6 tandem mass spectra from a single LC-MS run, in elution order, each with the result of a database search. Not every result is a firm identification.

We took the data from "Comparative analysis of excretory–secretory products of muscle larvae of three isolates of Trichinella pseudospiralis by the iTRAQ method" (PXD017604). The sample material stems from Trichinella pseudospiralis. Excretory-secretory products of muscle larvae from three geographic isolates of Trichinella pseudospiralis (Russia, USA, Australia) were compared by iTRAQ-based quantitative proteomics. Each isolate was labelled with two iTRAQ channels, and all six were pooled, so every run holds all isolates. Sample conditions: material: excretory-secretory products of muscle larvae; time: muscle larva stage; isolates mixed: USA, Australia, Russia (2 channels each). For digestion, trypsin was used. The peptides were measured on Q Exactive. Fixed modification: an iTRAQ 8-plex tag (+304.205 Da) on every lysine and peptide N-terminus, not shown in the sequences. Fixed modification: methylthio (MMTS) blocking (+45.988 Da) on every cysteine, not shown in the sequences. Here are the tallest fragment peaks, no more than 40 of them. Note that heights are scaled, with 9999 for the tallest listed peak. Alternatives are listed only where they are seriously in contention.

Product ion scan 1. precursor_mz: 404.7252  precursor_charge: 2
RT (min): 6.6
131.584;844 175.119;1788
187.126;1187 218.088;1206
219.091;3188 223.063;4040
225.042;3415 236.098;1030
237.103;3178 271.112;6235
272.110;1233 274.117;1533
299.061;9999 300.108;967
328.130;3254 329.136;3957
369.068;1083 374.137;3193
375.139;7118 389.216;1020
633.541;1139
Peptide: no confident match

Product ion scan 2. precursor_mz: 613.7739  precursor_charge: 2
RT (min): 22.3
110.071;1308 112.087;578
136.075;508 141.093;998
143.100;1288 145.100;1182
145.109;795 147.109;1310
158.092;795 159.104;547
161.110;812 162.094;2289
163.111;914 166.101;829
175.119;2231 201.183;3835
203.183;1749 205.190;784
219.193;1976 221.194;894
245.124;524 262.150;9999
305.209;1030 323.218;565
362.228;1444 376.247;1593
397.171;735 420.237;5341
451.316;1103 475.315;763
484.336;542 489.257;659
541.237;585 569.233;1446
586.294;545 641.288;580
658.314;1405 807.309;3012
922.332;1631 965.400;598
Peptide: DCPPSDSR
Confidence: tentative
Close rivals: n/a
Fragment matches:
110.071;1308 [?] 112.087;578 [immonium R-NH3]
136.075;508 [?] 141.093;998 [?]
143.100;1288 [?] 145.100;1182 [?]
145.109;795 [?] 147.109;1310 [?]
158.092;795 [y(1)-NH3+] 159.104;547 [?]
161.110;812 [?] 162.094;2289 [?]
163.111;914 [?] 166.101;829 [?]
175.119;2231 [y(1)+] 201.183;3835 [?]
203.183;1749 [?] 205.190;784 [?]
219.193;1976 [?] 221.194;894 [?]
245.124;524 [y(2)-NH3+] 262.150;9999 [y(2)+]
305.209;1030 [whole tag] 323.218;565 [?]
362.228;1444 [?] 376.247;1593 [?]
397.171;735 [int(PPSD)] 420.237;5341 [b(1)+]
451.316;1103 [?] 475.315;763 [?]
484.336;542 [?] 489.257;659 [?]
541.237;585 [a(2)+] 569.233;1446 [b(2)+]
586.294;545 [?] 641.288;580 [y(6)-NH3+]
658.314;1405 [y(6)+] 807.309;3012 [y(7)+]
922.332;1631 [?] 965.400;598 [b(6)+]

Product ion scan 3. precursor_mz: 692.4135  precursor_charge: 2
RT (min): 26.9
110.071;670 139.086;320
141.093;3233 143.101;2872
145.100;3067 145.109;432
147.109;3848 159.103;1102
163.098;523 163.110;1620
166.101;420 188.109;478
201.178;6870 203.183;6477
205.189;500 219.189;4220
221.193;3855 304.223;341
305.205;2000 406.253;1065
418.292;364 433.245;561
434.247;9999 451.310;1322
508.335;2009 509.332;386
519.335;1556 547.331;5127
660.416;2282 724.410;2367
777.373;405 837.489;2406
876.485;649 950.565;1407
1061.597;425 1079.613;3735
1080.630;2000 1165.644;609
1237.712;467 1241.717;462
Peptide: EIISEGK
Confidence: fair
Close rivals: n/a
Fragment matches:
110.071;670 [?] 139.086;320 [?]
141.093;3233 [?] 143.101;2872 [?]
145.100;3067 [?] 145.109;432 [?]
147.109;3848 [?] 159.103;1102 [?]
163.098;523 [?] 163.110;1620 [?]
166.101;420 [?] 188.109;478 [?]
201.178;6870 [?] 203.183;6477 [?]
205.189;500 [?] 219.189;4220 [?]
221.193;3855 [?] 304.223;341 [?]
305.205;2000 [?] 406.253;1065 [a(1)+]
418.292;364 [?] 433.245;561 [?]
434.247;9999 [b(1)+] 451.310;1322 [y(1)+]
508.335;2009 [y(2)+] 509.332;386 [?]
519.335;1556 [a(2)+] 547.331;5127 [b(2)+]
660.416;2282 [b(3)+] 724.410;2367 [y(4)+]
777.373;405 [?] 837.489;2406 [y(5)+]
876.485;649 [b(5)+] 950.565;1407 [y(6)+]
1061.597;425 [?] 1079.613;3735 [?]
1080.630;2000 [?] 1165.644;609 [?]
1237.712;467 [?] 1241.717;462 [?]

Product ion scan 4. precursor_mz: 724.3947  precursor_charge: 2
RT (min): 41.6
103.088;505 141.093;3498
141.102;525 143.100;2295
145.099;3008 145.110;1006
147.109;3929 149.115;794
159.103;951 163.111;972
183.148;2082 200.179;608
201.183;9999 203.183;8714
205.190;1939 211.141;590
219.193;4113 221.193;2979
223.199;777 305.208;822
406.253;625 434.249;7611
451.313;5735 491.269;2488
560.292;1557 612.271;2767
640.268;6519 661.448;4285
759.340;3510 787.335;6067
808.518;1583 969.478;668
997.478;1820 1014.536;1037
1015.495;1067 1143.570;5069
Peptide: EGCFPLK
Confidence: fair
Close rivals: n/a
Fragment matches:
103.088;505 [?] 141.093;3498 [?]
141.102;525 [?] 143.100;2295 [?]
145.099;3008 [?] 145.110;1006 [?]
147.109;3929 [?] 149.115;794 [?]
159.103;951 [?] 163.111;972 [?]
183.148;2082 [?] 200.179;608 [?]
201.183;9999 [?] 203.183;8714 [?]
205.190;1939 [?] 211.141;590 [?]
219.193;4113 [?] 221.193;2979 [?]
223.199;777 [?] 305.208;822 [whole tag]
406.253;625 [a(1)+] 434.249;7611 [b(1)+]
451.313;5735 [y(1)+] 491.269;2488 [b(2)+]
560.292;1557 [?] 612.271;2767 [a(3)+]
640.268;6519 [b(3)+] 661.448;4285 [y(3)+]
759.340;3510 [a(4)+] 787.335;6067 [b(4)+]
808.518;1583 [y(4)+] 969.478;668 [a(6)+]
997.478;1820 [b(6)+] 1014.536;1037 [y(6)+]
1015.495;1067 [?] 1143.570;5069 [?]

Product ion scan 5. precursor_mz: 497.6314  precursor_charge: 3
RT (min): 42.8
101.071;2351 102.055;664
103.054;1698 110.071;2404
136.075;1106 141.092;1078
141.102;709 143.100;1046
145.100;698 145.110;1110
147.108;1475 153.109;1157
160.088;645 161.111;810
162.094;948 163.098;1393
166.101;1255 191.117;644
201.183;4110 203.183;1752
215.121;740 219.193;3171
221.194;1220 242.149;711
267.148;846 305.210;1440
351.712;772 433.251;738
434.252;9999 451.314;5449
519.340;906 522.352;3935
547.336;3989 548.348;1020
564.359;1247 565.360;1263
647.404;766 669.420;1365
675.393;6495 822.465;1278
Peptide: ELQFFAK
Confidence: good
Close rivals: n/a
PTMs: only the fixed ones; Formula: C57[13C]14H111N15[15N]2O17; Calculated monoisotopic mass: 1489.8754 Da; Error: -2.0 ppm; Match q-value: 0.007; Order taken from the database: none
Fragment matches:
101.071;2351 [immonium Q] 102.055;664 [immonium E]
103.054;1698 [?] 110.071;2404 [?]
136.075;1106 [?] 141.092;1078 [?]
141.102;709 [?] 143.100;1046 [?]
145.100;698 [?] 145.110;1110 [?]
147.108;1475 [?] 153.109;1157 [?]
160.088;645 [?] 161.111;810 [?]
162.094;948 [?] 163.098;1393 [?]
166.101;1255 [?] 191.117;644 [?]
201.183;4110 [?] 203.183;1752 [?]
215.121;740 [?] 219.193;3171 [?]
221.194;1220 [?] 242.149;711 [int(LQ)]
267.148;846 [?] 305.210;1440 [whole tag]
351.712;772 [?] 433.251;738 [?]
434.252;9999 [b(1)+] 451.314;5449 [y(1)+]
519.340;906 [a(2)+] 522.352;3935 [y(2)+]
547.336;3989 [b(2)+] 548.348;1020 [?]
564.359;1247 [?] 565.360;1263 [?]
647.404;766 [a(3)+] 669.420;1365 [y(3)+]
675.393;6495 [b(3)+] 822.465;1278 [b(4)+]

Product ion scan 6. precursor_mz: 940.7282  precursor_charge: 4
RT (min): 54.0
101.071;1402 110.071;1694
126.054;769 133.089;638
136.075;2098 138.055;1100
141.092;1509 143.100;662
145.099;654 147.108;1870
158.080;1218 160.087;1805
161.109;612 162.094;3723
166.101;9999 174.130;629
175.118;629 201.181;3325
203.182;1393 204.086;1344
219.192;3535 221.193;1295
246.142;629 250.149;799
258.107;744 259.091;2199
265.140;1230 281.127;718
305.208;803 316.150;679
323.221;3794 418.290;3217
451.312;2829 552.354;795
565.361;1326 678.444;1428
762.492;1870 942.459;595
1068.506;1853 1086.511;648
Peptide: IFICDGSVQEGADITGEMIEHGMLTPLTK
Confidence: good
Close rivals: n/a
PTMs: only the fixed ones; Formula: C149[13C]14H267N39[15N]2O51S4; Calculated monoisotopic mass: 3758.8853 Da; Error: -0.4 ppm; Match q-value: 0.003; Order taken from the database: C4-D5, G6-S7, V8-T25, P26-L27
Fragment matches:
101.071;1402 [immonium Q] 110.071;1694 [immonium H]
126.054;769 [?] 133.089;638 [?]
136.075;2098 [?] 138.055;1100 [?]
141.092;1509 [?] 143.100;662 [?]
145.099;654 [?] 147.108;1870 [?]
158.080;1218 [?] 160.087;1805 [?]
161.109;612 [?] 162.094;3723 [?]
166.101;9999 [?] 174.130;629 [?]
175.118;629 [?] 201.181;3325 [?]
203.182;1393 [?] 204.086;1344 [?]
219.192;3535 [?] 221.193;1295 [?]
246.142;629 [?] 250.149;799 [?]
258.107;744 [int(EGA)] 259.091;2199 [?]
265.140;1230 [?] 281.127;718 [?]
305.208;803 [whole tag] 316.150;679 [?]
323.221;3794 [?] 418.290;3217 [b(1)+]
451.312;2829 [y(1)+] 552.354;795 [y(2)+]
565.361;1326 [b(2)+] 678.444;1428 [b(3)+]
762.492;1870 [y(4)+] 942.459;595 [b(5)+]
1068.506;1853 [b(7)-H2O+] 1086.511;648 [b(7)+]